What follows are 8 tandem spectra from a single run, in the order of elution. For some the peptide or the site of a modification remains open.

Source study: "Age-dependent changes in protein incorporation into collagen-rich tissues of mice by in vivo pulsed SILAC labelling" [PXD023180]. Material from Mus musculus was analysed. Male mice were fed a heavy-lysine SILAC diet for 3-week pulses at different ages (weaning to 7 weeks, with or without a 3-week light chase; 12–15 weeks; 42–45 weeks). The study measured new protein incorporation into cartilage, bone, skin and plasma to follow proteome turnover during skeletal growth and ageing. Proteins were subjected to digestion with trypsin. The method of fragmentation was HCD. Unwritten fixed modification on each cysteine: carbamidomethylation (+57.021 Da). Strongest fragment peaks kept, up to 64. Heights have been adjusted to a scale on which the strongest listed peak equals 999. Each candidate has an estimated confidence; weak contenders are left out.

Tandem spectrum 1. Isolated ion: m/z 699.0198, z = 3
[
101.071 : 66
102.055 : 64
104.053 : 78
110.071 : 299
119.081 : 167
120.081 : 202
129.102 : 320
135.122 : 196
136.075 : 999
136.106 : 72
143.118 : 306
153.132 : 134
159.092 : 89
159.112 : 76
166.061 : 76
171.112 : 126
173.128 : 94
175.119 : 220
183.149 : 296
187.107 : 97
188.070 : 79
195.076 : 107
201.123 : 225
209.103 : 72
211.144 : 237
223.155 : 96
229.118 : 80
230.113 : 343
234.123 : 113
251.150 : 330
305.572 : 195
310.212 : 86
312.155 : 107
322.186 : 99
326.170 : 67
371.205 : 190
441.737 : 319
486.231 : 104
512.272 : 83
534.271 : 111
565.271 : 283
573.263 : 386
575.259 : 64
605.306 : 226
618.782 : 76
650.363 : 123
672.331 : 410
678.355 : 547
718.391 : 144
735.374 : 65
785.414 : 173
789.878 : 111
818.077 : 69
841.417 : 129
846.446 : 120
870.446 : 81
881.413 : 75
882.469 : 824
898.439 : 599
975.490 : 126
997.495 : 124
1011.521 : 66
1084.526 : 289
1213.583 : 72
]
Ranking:
- IHAENLYGISDPLVSDSMK(+6.02), probability 99%
Chemical formula: C85[13C]6H145N23O31S; Calculated mass: 2094.0399 Da; Backbone bonds with an ion: 15 of 18; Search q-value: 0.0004
Matched peaks:
[
101.071 : 66 (none)
102.055 : 64 (imm(E))
104.053 : 78 (imm(M))
110.071 : 299 (imm(H))
119.081 : 167 (none)
120.081 : 202 (none)
129.102 : 320 (none)
135.122 : 196 (y(1)-H2O)
136.075 : 999 (imm(Y))
136.106 : 72 (y(1)-NH3)
143.118 : 306 (internal-GI-CO)
153.132 : 134 (y(1))
159.092 : 89 (none)
159.112 : 76 (internal-VS-CO)
166.061 : 76 (none)
171.112 : 126 (internal-GI)
173.128 : 94 (internal-IS-CO)
175.119 : 220 (none)
183.149 : 296 (internal-PL-CO)
187.107 : 97 (internal-VS)
188.070 : 79 (none)
195.076 : 107 (none)
201.123 : 225 (internal-IS)
209.103 : 72 (internal-HA)
211.144 : 237 (internal-PL)
223.155 : 96 (a(2))
229.118 : 80 (none)
230.113 : 343 (none)
234.123 : 113 (none)
251.150 : 330 (b(2))
305.572 : 195 (none)
310.212 : 86 (internal-PLV)
312.155 : 107 (none)
322.186 : 99 (b(3))
326.170 : 67 (internal-DPL)
371.205 : 190 (y(3))
441.737 : 319 (y(8)^2)
486.231 : 104 (y(4))
512.272 : 83 (internal-PLVSD)
534.271 : 111 (none)
565.271 : 283 (b(5))
573.263 : 386 (y(5))
575.259 : 64 (none)
605.306 : 226 (none)
618.782 : 76 (none)
650.363 : 123 (a(6))
672.331 : 410 (y(6))
678.355 : 547 (b(6))
718.391 : 144 (none)
735.374 : 65 (none)
785.414 : 173 (y(7))
789.878 : 111 (none)
818.077 : 69 (none)
841.417 : 129 (b(7))
846.446 : 120 (none)
870.446 : 81 (a(8))
881.413 : 75 (b(8)-NH3)
882.469 : 824 (y(8))
898.439 : 599 (b(8))
975.490 : 126 (none)
997.495 : 124 (y(9))
1011.521 : 66 (b(9))
1084.526 : 289 (y(10))
1213.583 : 72 (b(11))
]

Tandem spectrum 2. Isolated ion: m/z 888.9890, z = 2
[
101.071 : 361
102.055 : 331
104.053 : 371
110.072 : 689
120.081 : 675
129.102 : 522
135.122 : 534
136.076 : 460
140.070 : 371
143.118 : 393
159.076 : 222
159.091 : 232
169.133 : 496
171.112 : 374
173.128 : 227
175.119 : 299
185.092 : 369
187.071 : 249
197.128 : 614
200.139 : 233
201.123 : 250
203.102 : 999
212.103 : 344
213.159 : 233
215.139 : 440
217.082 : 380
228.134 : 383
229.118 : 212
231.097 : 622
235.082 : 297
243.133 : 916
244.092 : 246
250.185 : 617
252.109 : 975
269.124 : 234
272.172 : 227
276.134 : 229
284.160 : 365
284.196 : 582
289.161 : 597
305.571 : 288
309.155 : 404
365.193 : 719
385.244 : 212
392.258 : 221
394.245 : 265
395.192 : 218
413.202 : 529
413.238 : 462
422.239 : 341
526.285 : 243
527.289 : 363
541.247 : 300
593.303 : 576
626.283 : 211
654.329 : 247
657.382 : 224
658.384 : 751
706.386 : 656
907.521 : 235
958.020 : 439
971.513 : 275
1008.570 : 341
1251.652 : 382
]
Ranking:
- GILEINETSSVLEAAPK(+6.02), probability 90%
Chemical formula: C71[13C]6H131N19O28; Calculated mass: 1775.9612 Da; Backbone bonds with an ion: 8 of 16; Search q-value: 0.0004
Matched peaks:
[
101.071 : 361 (none)
102.055 : 331 (imm(E))
104.053 : 371 (none)
110.072 : 689 (none)
120.081 : 675 (none)
129.102 : 522 (none)
135.122 : 534 (y(1)-H2O)
136.076 : 460 (none)
140.070 : 371 (none)
143.118 : 393 (a(2))
159.076 : 222 (none)
159.091 : 232 (none)
169.133 : 496 (none)
171.112 : 374 (b(2))
173.128 : 227 (none)
175.119 : 299 (none)
185.092 : 369 (none)
187.071 : 249 (none)
197.128 : 614 (none)
200.139 : 233 (none)
201.123 : 250 (none)
203.102 : 999 (none)
212.103 : 344 (none)
213.159 : 233 (none)
215.139 : 440 (none)
217.082 : 380 (none)
228.134 : 383 (none)
229.118 : 212 (none)
231.097 : 622 (none)
235.082 : 297 (none)
243.133 : 916 (none)
244.092 : 246 (none)
250.185 : 617 (y(2))
252.109 : 975 (none)
269.124 : 234 (none)
272.172 : 227 (none)
276.134 : 229 (none)
284.160 : 365 (none)
284.196 : 582 (b(3))
289.161 : 597 (none)
305.571 : 288 (none)
309.155 : 404 (none)
365.193 : 719 (none)
385.244 : 212 (a(4))
392.258 : 221 (y(4))
394.245 : 265 (none)
395.192 : 218 (none)
413.202 : 529 (none)
413.238 : 462 (b(4))
422.239 : 341 (none)
526.285 : 243 (none)
527.289 : 363 (none)
541.247 : 300 (none)
593.303 : 576 (none)
626.283 : 211 (none)
654.329 : 247 (none)
657.382 : 224 (none)
658.384 : 751 (none)
706.386 : 656 (none)
907.521 : 235 (y(9))
958.020 : 439 (none)
971.513 : 275 (none)
1008.570 : 341 (y(10))
1251.652 : 382 (y(12))
]

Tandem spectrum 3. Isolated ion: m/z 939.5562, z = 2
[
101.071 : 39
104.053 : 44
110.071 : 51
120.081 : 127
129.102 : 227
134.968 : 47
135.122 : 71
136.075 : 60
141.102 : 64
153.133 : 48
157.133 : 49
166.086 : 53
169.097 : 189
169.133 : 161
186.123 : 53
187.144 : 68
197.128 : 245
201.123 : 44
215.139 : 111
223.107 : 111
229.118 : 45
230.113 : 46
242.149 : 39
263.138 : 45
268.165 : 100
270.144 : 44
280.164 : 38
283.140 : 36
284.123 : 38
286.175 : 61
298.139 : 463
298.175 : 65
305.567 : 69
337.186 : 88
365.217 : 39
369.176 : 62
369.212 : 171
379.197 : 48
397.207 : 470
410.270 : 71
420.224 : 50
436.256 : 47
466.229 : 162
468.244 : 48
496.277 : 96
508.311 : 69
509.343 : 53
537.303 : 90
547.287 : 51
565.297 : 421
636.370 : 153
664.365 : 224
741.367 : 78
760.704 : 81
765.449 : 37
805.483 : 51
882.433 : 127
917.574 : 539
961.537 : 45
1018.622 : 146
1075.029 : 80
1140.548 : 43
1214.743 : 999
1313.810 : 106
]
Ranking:
- VPAPAEVPVTPPTLVSGLK(+6.02), probability 99%
Chemical formula: C81[13C]6H146N20O25; Calculated mass: 1877.0969 Da; Backbone bonds with an ion: 11 of 18; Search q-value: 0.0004
Matched peaks:
[
101.071 : 39 (none)
104.053 : 44 (none)
110.071 : 51 (none)
120.081 : 127 (none)
129.102 : 227 (none)
134.968 : 47 (none)
135.122 : 71 (y(1)-H2O)
136.075 : 60 (none)
141.102 : 64 (internal-PA-CO)
153.133 : 48 (y(1))
157.133 : 49 (none)
166.086 : 53 (none)
169.097 : 189 (internal-PA)
169.133 : 161 (a(2))
186.123 : 53 (none)
187.144 : 68 (internal-TL-CO)
197.128 : 245 (b(2))
201.123 : 44 (internal-VT)
215.139 : 111 (internal-TL)
223.107 : 111 (none)
229.118 : 45 (internal-EV)
230.113 : 46 (none)
242.149 : 39 (none)
263.138 : 45 (none)
268.165 : 100 (b(3))
270.144 : 44 (none)
280.164 : 38 (internal-PVT-H2O)
283.140 : 36 (none)
284.123 : 38 (none)
286.175 : 61 (none)
298.139 : 463 (internal-PAE)
298.175 : 65 (internal-PVT)
305.567 : 69 (none)
337.186 : 88 (internal-PAPA)
365.217 : 39 (b(4))
369.176 : 62 (internal-APAE)
369.212 : 171 (none)
379.197 : 48 (none)
397.207 : 470 (internal-PAEV)
410.270 : 71 (y(4))
420.224 : 50 (none)
436.256 : 47 (b(5))
466.229 : 162 (internal-PAPAE)
468.244 : 48 (none)
496.277 : 96 (none)
508.311 : 69 (internal-PPTLV)
509.343 : 53 (y(5))
537.303 : 90 (a(6))
547.287 : 51 (b(6)-H2O)
565.297 : 421 (b(6))
636.370 : 153 (a(7))
664.365 : 224 (b(7))
741.367 : 78 (none)
760.704 : 81 (none)
765.449 : 37 (none)
805.483 : 51 (none)
882.433 : 127 (none)
917.574 : 539 (y(9))
961.537 : 45 (b(10))
1018.622 : 146 (y(10))
1075.029 : 80 (none)
1140.548 : 43 (none)
1214.743 : 999 (y(12))
1313.810 : 106 (y(13))
]

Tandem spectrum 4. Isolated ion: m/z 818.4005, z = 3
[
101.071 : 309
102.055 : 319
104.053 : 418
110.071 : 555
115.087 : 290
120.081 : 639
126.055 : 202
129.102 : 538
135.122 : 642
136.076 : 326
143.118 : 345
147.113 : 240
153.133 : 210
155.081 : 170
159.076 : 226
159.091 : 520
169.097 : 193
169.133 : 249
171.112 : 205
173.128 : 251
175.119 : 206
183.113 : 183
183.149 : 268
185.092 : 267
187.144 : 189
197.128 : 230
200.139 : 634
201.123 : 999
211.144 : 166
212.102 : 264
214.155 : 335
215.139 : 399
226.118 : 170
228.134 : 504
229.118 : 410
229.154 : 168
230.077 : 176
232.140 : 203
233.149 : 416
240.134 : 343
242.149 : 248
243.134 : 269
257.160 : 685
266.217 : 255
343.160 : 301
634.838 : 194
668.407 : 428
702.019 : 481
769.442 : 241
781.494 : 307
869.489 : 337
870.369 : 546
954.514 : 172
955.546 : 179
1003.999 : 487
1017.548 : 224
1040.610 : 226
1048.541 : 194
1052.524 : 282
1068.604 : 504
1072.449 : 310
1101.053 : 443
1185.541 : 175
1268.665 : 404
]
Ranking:
- HNLFEDNMALPSESVSSLTDLK(+6.02), probability 80%
Matched peaks:
[
101.071 : 309 (none)
102.055 : 319 (imm(E))
104.053 : 418 (imm(M))
110.071 : 555 (imm(H))
115.087 : 290 (none)
120.081 : 639 (imm(F))
126.055 : 202 (none)
129.102 : 538 (none)
135.122 : 642 (y(1)-H2O)
136.076 : 326 (none)
143.118 : 345 (none)
147.113 : 240 (none)
153.133 : 210 (y(1))
155.081 : 170 (none)
159.076 : 226 (none)
159.091 : 520 (none)
169.097 : 193 (none)
169.133 : 249 (none)
171.112 : 205 (none)
173.128 : 251 (none)
175.119 : 206 (none)
183.113 : 183 (none)
183.149 : 268 (none)
185.092 : 267 (none)
187.144 : 189 (none)
197.128 : 230 (none)
200.139 : 634 (none)
201.123 : 999 (none)
211.144 : 166 (none)
212.102 : 264 (none)
214.155 : 335 (none)
215.139 : 399 (none)
226.118 : 170 (none)
228.134 : 504 (none)
229.118 : 410 (none)
229.154 : 168 (none)
230.077 : 176 (none)
232.140 : 203 (none)
233.149 : 416 (none)
240.134 : 343 (none)
242.149 : 248 (none)
243.134 : 269 (none)
257.160 : 685 (none)
266.217 : 255 (y(2))
343.160 : 301 (none)
634.838 : 194 (y(12)^2)
668.407 : 428 (none)
702.019 : 481 (none)
769.442 : 241 (y(7))
781.494 : 307 (none)
869.489 : 337 (none)
870.369 : 546 (b(7))
954.514 : 172 (none)
955.546 : 179 (y(9))
1003.999 : 487 (none)
1017.548 : 224 (none)
1040.610 : 226 (none)
1048.541 : 194 (none)
1052.524 : 282 (none)
1068.604 : 504 (none)
1072.449 : 310 (b(9))
1101.053 : 443 (none)
1185.541 : 175 (b(10))
1268.665 : 404 (y(12))
]

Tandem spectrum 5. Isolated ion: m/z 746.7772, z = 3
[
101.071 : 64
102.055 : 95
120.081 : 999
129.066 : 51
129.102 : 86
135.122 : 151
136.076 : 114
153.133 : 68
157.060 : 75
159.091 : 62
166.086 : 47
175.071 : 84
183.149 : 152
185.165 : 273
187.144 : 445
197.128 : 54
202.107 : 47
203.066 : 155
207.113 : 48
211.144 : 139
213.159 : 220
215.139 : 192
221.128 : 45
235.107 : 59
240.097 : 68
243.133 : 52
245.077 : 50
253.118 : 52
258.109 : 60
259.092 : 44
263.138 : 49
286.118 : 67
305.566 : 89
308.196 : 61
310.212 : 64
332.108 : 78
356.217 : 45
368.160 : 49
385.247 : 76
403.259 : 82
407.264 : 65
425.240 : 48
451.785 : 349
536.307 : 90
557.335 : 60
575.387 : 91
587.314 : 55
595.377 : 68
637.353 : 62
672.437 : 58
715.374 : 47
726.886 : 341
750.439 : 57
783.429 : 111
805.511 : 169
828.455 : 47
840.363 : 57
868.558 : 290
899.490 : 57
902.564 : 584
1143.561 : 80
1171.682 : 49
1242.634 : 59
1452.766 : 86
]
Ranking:
- VIVK(+6.02)EPPVFSSFPPIVETLK(+6.02), probability 90%
Chemical formula: C96[13C]12H172N22O28; Calculated mass: 2237.3114 Da; Backbone bonds with an ion: 9 of 19; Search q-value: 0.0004
Matched peaks:
[
101.071 : 64 (none)
102.055 : 95 (imm(E))
120.081 : 999 (imm(F))
129.066 : 51 (none)
129.102 : 86 (none)
135.122 : 151 (y(1)-H2O)
136.076 : 114 (none)
153.133 : 68 (y(1))
157.060 : 75 (internal-SS-H2O)
159.091 : 62 (none)
166.086 : 47 (none)
175.071 : 84 (internal-SS)
183.149 : 152 (internal-PI-CO)
185.165 : 273 (a(2))
187.144 : 445 (internal-TL-CO)
197.128 : 54 (internal-PV)
202.107 : 47 (none)
203.066 : 155 (none)
207.113 : 48 (internal-FS-CO)
211.144 : 139 (internal-PI)
213.159 : 220 (b(2))
215.139 : 192 (internal-TL)
221.128 : 45 (none)
235.107 : 59 (internal-FS)
240.097 : 68 (none)
243.133 : 52 (none)
245.077 : 50 (none)
253.118 : 52 (none)
258.109 : 60 (none)
259.092 : 44 (none)
263.138 : 49 (none)
286.118 : 67 (none)
305.566 : 89 (none)
308.196 : 61 (internal-PPI)
310.212 : 64 (internal-PIV)
332.108 : 78 (none)
356.217 : 45 (none)
368.160 : 49 (none)
385.247 : 76 (b(7)^2)
403.259 : 82 (y(7)^2)
407.264 : 65 (internal-PPIV)
425.240 : 48 (none)
451.785 : 349 (y(8)^2)
536.307 : 90 (internal-PPIVE)
557.335 : 60 (none)
575.387 : 91 (b(5))
587.314 : 55 (none)
595.377 : 68 (y(5))
637.353 : 62 (internal-PPIVET)
672.437 : 58 (b(6))
715.374 : 47 (none)
726.886 : 341 (none)
750.439 : 57 (none)
783.429 : 111 (none)
805.511 : 169 (y(7))
828.455 : 47 (none)
840.363 : 57 (none)
868.558 : 290 (b(8))
899.490 : 57 (none)
902.564 : 584 (y(8))
1143.561 : 80 (none)
1171.682 : 49 (b(11)-H2O)
1242.634 : 59 (none)
1452.766 : 86 (none)
]

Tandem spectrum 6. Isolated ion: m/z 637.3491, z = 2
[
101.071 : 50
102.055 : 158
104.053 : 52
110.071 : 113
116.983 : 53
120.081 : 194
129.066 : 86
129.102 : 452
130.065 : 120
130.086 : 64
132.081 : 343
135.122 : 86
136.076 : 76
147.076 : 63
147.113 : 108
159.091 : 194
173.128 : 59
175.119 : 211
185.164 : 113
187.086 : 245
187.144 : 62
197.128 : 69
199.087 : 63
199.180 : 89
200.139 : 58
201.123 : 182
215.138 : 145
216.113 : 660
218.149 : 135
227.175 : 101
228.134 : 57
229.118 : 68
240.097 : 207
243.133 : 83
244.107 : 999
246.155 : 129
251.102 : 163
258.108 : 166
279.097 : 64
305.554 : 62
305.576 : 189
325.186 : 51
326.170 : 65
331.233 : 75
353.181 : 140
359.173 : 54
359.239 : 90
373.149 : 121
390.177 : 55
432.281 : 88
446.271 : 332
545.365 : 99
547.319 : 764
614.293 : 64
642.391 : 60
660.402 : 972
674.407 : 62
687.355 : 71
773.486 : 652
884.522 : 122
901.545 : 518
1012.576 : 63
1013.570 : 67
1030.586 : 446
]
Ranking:
- GWEQLLTSIAR, probability 99%
Chemical formula: C57H92N16O17; Calculated mass: 1272.6826 Da; Backbone bonds with an ion: 9 of 10; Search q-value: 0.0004
Matched peaks:
[
101.071 : 50 (imm(Q))
102.055 : 158 (imm(E))
104.053 : 52 (none)
110.071 : 113 (none)
116.983 : 53 (none)
120.081 : 194 (none)
129.066 : 86 (none)
129.102 : 452 (none)
130.065 : 120 (none)
130.086 : 64 (none)
132.081 : 343 (none)
135.122 : 86 (none)
136.076 : 76 (none)
147.076 : 63 (none)
147.113 : 108 (none)
159.091 : 194 (imm(W))
173.128 : 59 (internal-SI-CO)
175.119 : 211 (y(1))
185.164 : 113 (none)
187.086 : 245 (none)
187.144 : 62 (internal-LT-CO)
197.128 : 69 (internal-LT-H2O)
199.087 : 63 (none)
199.180 : 89 (internal-LL-CO)
200.139 : 58 (none)
201.123 : 182 (internal-SI)
215.138 : 145 (internal-LT)
216.113 : 660 (a(2))
218.149 : 135 (none)
227.175 : 101 (internal-LL)
228.134 : 57 (none)
229.118 : 68 (none)
240.097 : 207 (internal-EQ-H2O)
243.133 : 83 (none)
244.107 : 999 (b(2))
246.155 : 129 (y(2))
251.102 : 163 (none)
258.108 : 166 (internal-EQ)
279.097 : 64 (none)
305.554 : 62 (none)
305.576 : 189 (none)
325.186 : 51 (none)
326.170 : 65 (none)
331.233 : 75 (none)
353.181 : 140 (none)
359.173 : 54 (none)
359.239 : 90 (y(3))
373.149 : 121 (b(3))
390.177 : 55 (none)
432.281 : 88 (none)
446.271 : 332 (y(4))
545.365 : 99 (none)
547.319 : 764 (y(5))
614.293 : 64 (b(5))
642.391 : 60 (y(6)-H2O)
660.402 : 972 (y(6))
674.407 : 62 (none)
687.355 : 71 (none)
773.486 : 652 (y(7))
884.522 : 122 (y(8)-NH3)
901.545 : 518 (y(8))
1012.576 : 63 (y(9)-H2O)
1013.570 : 67 (y(9)-H2O+i)
1030.586 : 446 (y(9))
]

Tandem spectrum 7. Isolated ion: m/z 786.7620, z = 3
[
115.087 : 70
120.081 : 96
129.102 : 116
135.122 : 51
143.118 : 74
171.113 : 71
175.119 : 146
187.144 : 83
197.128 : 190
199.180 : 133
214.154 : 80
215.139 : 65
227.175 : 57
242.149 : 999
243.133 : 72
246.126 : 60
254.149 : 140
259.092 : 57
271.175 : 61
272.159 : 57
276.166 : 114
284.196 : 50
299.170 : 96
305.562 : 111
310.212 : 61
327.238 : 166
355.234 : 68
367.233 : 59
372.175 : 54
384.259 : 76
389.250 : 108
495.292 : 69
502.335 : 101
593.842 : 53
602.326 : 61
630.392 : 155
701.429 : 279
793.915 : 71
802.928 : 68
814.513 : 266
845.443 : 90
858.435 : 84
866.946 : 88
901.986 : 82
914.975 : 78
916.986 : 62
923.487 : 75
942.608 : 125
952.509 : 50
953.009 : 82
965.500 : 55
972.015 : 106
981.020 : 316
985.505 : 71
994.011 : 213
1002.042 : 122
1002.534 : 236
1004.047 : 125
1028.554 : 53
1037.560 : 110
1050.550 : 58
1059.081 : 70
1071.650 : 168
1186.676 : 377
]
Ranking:
- AGLLGTLEEMR(+0.98)DEKLAQLITR, probability 90%
Chemical formula: C101H176N28O34S; Calculated mass: 2357.2624 Da; Backbone bonds with an ion: 14 of 20; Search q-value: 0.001
Matched peaks:
[
115.087 : 70 (none)
120.081 : 96 (none)
129.102 : 116 (none)
135.122 : 51 (none)
143.118 : 74 (internal-GL-CO)
171.113 : 71 (internal-GL)
175.119 : 146 (y(1))
187.144 : 83 (internal-TL-CO)
197.128 : 190 (internal-TL-H2O)
199.180 : 133 (internal-LL-CO)
214.154 : 80 (a(3))
215.139 : 65 (internal-TL)
227.175 : 57 (internal-LL)
242.149 : 999 (b(3))
243.133 : 72 (internal-LE)
246.126 : 60 (none)
254.149 : 140 (internal-LGT-H2O)
259.092 : 57 (internal-EE)
271.175 : 61 (none)
272.159 : 57 (internal-LGT)
276.166 : 114 (y(2))
284.196 : 50 (internal-GLL)
299.170 : 96 (none)
305.562 : 111 (none)
310.212 : 61 (none)
327.238 : 166 (a(4))
355.234 : 68 (b(4))
367.233 : 59 (none)
372.175 : 54 (internal-LEE)
384.259 : 76 (none)
389.250 : 108 (y(3))
495.292 : 69 (b(6)-H2O)
502.335 : 101 (y(4))
593.842 : 53 (y(10)^2)
602.326 : 61 (none)
630.392 : 155 (y(5))
701.429 : 279 (y(6))
793.915 : 71 (y(13)-NH3^2)
802.928 : 68 (none)
814.513 : 266 (y(7))
845.443 : 90 (none)
858.435 : 84 (y(14)-NH3^2)
866.946 : 88 (y(14)^2)
901.986 : 82 (none)
914.975 : 78 (y(15)-NH3^2)
916.986 : 62 (none)
923.487 : 75 (y(15)^2)
942.608 : 125 (y(8))
952.509 : 50 (none)
953.009 : 82 (none)
965.500 : 55 (y(16)-NH3^2)
972.015 : 106 (none)
981.020 : 316 (none)
985.505 : 71 (none)
994.011 : 213 (y(17)-NH3^2)
1002.042 : 122 (none)
1002.534 : 236 (none)
1004.047 : 125 (none)
1028.554 : 53 (none)
1037.560 : 110 (none)
1050.550 : 58 (y(18)-NH3^2)
1059.081 : 70 (none)
1071.650 : 168 (y(9))
1186.676 : 377 (y(10))
]

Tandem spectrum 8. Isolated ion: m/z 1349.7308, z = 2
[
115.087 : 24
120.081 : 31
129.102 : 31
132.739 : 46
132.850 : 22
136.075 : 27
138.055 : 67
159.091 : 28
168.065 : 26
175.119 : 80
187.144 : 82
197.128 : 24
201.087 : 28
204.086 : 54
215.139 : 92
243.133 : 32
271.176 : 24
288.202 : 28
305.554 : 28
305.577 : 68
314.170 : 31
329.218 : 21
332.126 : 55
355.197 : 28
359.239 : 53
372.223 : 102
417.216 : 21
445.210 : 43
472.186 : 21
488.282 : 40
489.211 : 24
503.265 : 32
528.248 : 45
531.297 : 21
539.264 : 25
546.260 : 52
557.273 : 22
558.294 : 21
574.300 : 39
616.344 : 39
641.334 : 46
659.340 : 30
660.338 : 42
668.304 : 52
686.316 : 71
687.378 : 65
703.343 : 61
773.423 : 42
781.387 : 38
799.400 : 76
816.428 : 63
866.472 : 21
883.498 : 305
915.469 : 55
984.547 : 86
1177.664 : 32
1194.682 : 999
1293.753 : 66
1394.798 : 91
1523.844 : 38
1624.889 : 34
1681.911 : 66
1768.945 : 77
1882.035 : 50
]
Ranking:
- TLRMAEILSGTETVPLTPVAQEALR selected as M+2, probability 90%
Chemical formula: C117H202N32O38S; Calculated mass: 2695.4579 Da; Backbone bonds with an ion: 17 of 24; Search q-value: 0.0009
Matched peaks:
[
115.087 : 24 (none)
120.081 : 31 (none)
129.102 : 31 (none)
132.739 : 46 (none)
132.850 : 22 (none)
136.075 : 27 (none)
138.055 : 67 (none)
159.091 : 28 (none)
168.065 : 26 (none)
175.119 : 80 (y(1))
187.144 : 82 (a(2))
197.128 : 24 (b(2)-H2O)
201.087 : 28 (internal-AE)
204.086 : 54 (none)
215.139 : 92 (b(2))
243.133 : 32 (internal-EI)
271.176 : 24 (y(2)-NH3)
288.202 : 28 (y(2))
305.554 : 28 (none)
305.577 : 68 (none)
314.170 : 31 (internal-AEI)
329.218 : 21 (none)
332.126 : 55 (internal-MAE)
355.197 : 28 (none)
359.239 : 53 (y(3))
372.223 : 102 (none)
417.216 : 21 (none)
445.210 : 43 (internal-MAEI)
472.186 : 21 (none)
488.282 : 40 (y(4))
489.211 : 24 (none)
503.265 : 32 (none)
528.248 : 45 (none)
531.297 : 21 (none)
539.264 : 25 (none)
546.260 : 52 (none)
557.273 : 22 (none)
558.294 : 21 (none)
574.300 : 39 (none)
616.344 : 39 (y(5))
641.334 : 46 (none)
659.340 : 30 (none)
660.338 : 42 (none)
668.304 : 52 (none)
686.316 : 71 (none)
687.378 : 65 (y(6))
703.343 : 61 (none)
773.423 : 42 (none)
781.387 : 38 (none)
799.400 : 76 (none)
816.428 : 63 (none)
866.472 : 21 (y(8)-NH3)
883.498 : 305 (y(8))
915.469 : 55 (none)
984.547 : 86 (y(9))
1177.664 : 32 (y(11)-NH3)
1194.682 : 999 (y(11))
1293.753 : 66 (y(12))
1394.798 : 91 (y(13))
1523.844 : 38 (y(14))
1624.889 : 34 (y(15))
1681.911 : 66 (y(16))
1768.945 : 77 (y(17))
1882.035 : 50 (y(18))
]